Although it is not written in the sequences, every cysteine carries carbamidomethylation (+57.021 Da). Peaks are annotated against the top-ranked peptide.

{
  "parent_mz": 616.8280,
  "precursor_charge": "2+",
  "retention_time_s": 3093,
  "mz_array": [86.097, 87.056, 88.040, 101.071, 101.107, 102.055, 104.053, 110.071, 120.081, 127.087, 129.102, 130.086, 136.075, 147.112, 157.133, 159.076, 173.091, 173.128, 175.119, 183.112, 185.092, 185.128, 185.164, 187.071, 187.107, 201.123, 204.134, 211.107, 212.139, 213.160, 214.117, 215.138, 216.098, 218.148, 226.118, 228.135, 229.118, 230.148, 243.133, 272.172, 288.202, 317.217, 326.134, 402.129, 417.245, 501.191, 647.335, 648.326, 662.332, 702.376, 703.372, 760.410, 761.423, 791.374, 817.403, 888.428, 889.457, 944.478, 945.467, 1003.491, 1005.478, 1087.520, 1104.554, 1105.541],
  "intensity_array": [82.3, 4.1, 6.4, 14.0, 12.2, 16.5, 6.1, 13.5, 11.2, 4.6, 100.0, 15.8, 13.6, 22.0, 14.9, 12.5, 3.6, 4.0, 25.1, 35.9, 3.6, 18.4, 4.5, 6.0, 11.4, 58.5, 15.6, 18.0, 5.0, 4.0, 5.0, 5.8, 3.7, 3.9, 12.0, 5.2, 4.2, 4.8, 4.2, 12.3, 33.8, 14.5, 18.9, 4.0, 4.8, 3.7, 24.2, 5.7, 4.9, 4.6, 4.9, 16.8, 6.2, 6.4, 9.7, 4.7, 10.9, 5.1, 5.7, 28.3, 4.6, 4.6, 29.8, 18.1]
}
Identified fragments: 86.097 [immonium L/I]; 288.202 [y2]; 1104.554 [y9]; 1003.491 [y8]; 175.119 [y1]; 647.335 [y5]; 760.410 [y6]; 102.055 [immonium E]; 101.107 [a1]; 889.457 [y7]; 945.467 [b8]; 212.139 [b2-H2O]; 230.148 [b2]; 417.245 [y3]; 1087.520 [y9-NH3]; 87.056 [immonium N]
Top candidate: KTNEITEELR
Estimated confidence: high
Calculated mass: 1231.6408 Da
Share of listed intensity explained: 34%
Bonds covered: 8 of 9
Neutral mass: 1231.641 Da

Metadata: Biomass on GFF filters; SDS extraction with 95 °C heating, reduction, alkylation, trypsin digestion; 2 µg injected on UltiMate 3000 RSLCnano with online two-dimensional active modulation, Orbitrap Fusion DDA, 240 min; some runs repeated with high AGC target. Recorded for this sample: organism: marine phytoplankton community (marine metagenome); material: seawater particulate biomass on GFF filter; setting: coastal Antarctic surface ocean, shipboard incubation; treatment: iron. Protein cleavage by trypsin. Acquired on Orbitrap Fusion.